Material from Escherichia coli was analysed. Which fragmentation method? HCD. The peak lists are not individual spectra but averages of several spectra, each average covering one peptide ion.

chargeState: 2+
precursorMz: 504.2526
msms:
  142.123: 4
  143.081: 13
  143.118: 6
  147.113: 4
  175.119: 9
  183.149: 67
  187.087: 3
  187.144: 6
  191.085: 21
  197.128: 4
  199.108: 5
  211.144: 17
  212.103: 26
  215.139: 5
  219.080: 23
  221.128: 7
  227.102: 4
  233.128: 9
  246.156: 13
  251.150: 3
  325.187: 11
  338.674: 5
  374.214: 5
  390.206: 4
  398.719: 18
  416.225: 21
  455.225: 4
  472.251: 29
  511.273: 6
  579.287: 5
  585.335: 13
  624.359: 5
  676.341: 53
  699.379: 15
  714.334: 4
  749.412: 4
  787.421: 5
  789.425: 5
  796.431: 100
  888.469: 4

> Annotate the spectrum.
y1 (175.12), a2 (191.09), b2 (219.08), y6 2+ (338.67), y4 (416.23), y5 (579.29), y6 (676.34), y7 (789.43)

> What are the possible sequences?
SMLPYPSGR
Reliability: 0.99

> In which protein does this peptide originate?
Leucine--tRNA ligase (leuS, P07813), residues 39 to 47.